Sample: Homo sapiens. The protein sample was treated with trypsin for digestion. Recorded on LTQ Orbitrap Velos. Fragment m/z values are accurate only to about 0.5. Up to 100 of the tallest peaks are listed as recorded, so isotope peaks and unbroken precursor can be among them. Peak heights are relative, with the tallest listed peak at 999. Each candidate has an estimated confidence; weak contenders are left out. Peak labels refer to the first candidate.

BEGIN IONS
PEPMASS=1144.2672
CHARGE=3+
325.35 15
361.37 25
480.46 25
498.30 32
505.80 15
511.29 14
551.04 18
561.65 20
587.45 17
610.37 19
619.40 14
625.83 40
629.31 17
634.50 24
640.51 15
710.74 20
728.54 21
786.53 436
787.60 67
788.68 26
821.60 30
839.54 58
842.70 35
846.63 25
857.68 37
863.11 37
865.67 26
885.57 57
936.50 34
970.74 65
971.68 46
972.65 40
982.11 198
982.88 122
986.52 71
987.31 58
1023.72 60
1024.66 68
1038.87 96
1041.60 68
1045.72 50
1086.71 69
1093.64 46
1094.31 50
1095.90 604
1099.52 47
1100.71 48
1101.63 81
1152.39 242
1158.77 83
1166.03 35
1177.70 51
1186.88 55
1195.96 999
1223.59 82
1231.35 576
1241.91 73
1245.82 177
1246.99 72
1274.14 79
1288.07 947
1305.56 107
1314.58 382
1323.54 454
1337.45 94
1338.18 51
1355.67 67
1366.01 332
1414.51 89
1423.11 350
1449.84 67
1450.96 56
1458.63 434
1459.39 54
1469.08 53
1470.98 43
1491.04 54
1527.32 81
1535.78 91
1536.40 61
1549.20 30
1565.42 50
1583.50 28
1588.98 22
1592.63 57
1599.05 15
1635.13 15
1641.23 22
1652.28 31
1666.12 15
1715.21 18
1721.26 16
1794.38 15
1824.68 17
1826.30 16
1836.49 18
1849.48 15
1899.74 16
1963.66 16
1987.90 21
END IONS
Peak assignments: 361.37 = y3, 498.30 = b5-H2O, 587.45 = b6, 786.53 = y7, 787.60 = y7 13C, 839.54 = b9-H2O, 857.68 = b9, 885.57 = y8, 970.74 = b10, 971.68 = b10 13C, 982.11 = y19 2+, 1023.72 = b11-H2O, 1024.66 = b11-NH3, 1038.87 = y20 2+, 1041.60 = b11, 1086.71 = y21-H2O 2+, 1093.64 = b22 2+, 1095.90 = y21 2+, 1100.71 = a12, 1101.63 = y10, 1152.39 = y22 2+, 1158.77 = y11, 1195.96 = y23 2+, 1223.59 = b25 2+, 1231.35 = y24 2+, 1241.91 = b13, 1245.82 = y12, 1246.99 = y12 13C, 1288.07 = y25 2+, 1314.58 = b27-H2O 2+, 1323.54 = b27 2+, 1337.45 = y26 2+, 1366.01 = y27 2+, 1414.51 = y28-NH3 2+, 1423.11 = y28 2+, 1458.63 = y29 2+, 1535.78 = b31 2+, 1565.42 = y31 2+, 1583.50 = b32-H2O 2+, 1592.63 = b32 2+
Ranked matches:
1. EATTLANGVLASLNLPAAIEDVSGDTVPQSILTK + a sodium ion in place of a proton (+21.982 Da) (site open) [fairly high]
Protein's organism: Homo sapiens
Neutral mass: 3429.780 Da